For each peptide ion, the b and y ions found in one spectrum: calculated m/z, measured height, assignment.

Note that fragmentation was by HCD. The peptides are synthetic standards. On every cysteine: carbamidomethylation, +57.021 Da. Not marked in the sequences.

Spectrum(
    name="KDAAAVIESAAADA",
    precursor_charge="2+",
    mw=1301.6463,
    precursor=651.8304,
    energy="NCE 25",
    Mz=[556.309,205.082,669.393,607.307,1098.579,1027.542,747.352,634.268,956.505,798.436,276.119,514.275,457.241,885.468,347.156,505.225,549.793,478.756,443.237,386.203,315.166,418.193,846.420],
    ab=[100,96,67,59,55,49,45,41,35,34,33,32,29,21,19,19,18,17,16,13,11,11,8],
    annotation=["b6","y2","b7","b13 2+","b12","b11","y8","y7","b10","b8","y3","b11 2+","b5","b9","y4","y6","b12 2+","b10 2+","b9 2+","b4","b3","y5","y9"]
)

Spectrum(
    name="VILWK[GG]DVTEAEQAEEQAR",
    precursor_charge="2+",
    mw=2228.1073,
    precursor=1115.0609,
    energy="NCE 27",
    Mz=[1261.566,1475.661,952.443,1031.475,1008.985,1160.518,960.438,1360.634,213.160,703.337,326.244,754.461,831.396,859.403,968.556,632.300,1717.799,869.488,503.257,374.215,512.323,175.119,246.156,1069.604,1198.647,1269.684,1398.726],
    ab=[100,97,67,61,55,49,40,35,34,34,33,32,32,29,28,26,24,22,20,16,15,12,11,11,10,8,8],
    annotation=["y11","y13","y15 2+","y9","y16 2+","y10","y8","y12","b2","y6","b3","b5","y7","y14 2+","b7","y5","y14","b6","y4","y3","b4","y1","y2","b8","b9","b10","b11"]
)

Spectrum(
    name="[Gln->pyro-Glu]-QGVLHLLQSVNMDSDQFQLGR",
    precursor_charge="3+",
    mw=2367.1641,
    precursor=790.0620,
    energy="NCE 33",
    Mz=[631.356,518.272,744.440,232.140,620.352,1065.496,950.469,748.410,872.499,1310.579,175.119,863.437,345.224,473.283,959.531,1172.642,1196.536],
    ab=[100,95,94,87,84,80,76,74,61,60,53,47,45,33,33,27,22],
    annotation=["b6","b5","b7","y2","y5","y9","y8","y6","b8","y11","y1","y7","y3","y4","b9","b11","y10"]
)

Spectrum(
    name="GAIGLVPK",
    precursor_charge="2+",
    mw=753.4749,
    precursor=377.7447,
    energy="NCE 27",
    Mz=[244.166,513.340,626.424,129.066,313.715,343.234,456.318,147.113,242.150,299.171,412.255],
    ab=[100,70,19,12,11,9,6,4,4,4,1],
    annotation=["y2","y5","y6","b2","y6 2+","y3","y4","y1","b3","b4","b5"]
)

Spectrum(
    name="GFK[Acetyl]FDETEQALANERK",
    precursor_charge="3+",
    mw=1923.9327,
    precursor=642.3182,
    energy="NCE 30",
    Mz=[775.876,860.929,702.342,375.203,617.337,730.421,801.458,644.828,929.516,546.299,205.097,580.307,303.214,1058.559,1159.607,365.714,401.233,432.257,465.262,529.783,1403.676,147.113,309.172,766.341,1288.649,522.271,637.298,867.388],
    ab=[100,46,43,39,30,22,21,14,13,12,11,9,7,7,5,4,3,3,3,3,3,2,2,2,2,1,1,1],
    annotation=["y13 2+","y14 2+","y12 2+","b3","y5","y6","y7","y11 2+","y8","y4","b2","y10 2+","y2","y9","y10","y6 2+","y7 2+","y3","y8 2+","y9 2+","y12","y1","y5 2+","b6","y11","b4","b5","b7"]
)

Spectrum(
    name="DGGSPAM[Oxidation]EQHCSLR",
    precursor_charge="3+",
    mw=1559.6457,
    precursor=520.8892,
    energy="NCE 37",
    Mz=[173.056,230.077,672.325,535.266,622.779,574.253,929.426,800.383,538.734,175.119,375.235,317.109,336.666,465.217,1076.461,1147.498,288.203,666.295,400.695],
    ab=[100,90,86,80,71,59,55,52,45,32,32,21,15,15,15,10,8,7,6],
    annotation=["b2","b3","y5","y4","y10 2+","y9 2+","y7","y6","y8 2+","y1","y3","b4","y5 2+","y7 2+","y8","y9","y2","y11 2+","y6 2+"]
)

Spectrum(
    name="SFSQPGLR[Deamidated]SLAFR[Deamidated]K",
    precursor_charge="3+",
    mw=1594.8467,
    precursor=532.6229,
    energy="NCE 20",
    Mz=[681.380,573.835,235.108,522.303,722.420,450.198,451.266,717.357,604.273,635.388,318.197,322.140,361.713,440.256,637.864,1146.663,147.113,879.505,961.474,304.198,496.798,481.241],
    ab=[100,91,53,41,40,16,16,11,9,9,7,7,6,6,6,6,5,4,4,3,3,2],
    annotation=["y12 2+","y10 2+","b2","y4","y6","b4","y3","b7","b6","y5","y5 2+","b3","y6 2+","y7 2+","y11 2+","y10","y1","y7","b9","y2","y8 2+","b9 2+"]
)

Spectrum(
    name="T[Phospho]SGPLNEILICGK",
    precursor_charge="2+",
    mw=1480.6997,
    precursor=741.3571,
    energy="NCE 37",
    Mz=[364.165,946.503,477.249,590.333,204.134,578.823,703.417,1156.639,832.460,147.113,1059.587,1300.693,269.053],
    ab=[100,45,42,39,33,24,23,23,20,14,14,4,2],
    annotation=["y3","y8","y4","y5","y2","y10 2+","y6","y10","y7","y1","y9","y12","b2"]
)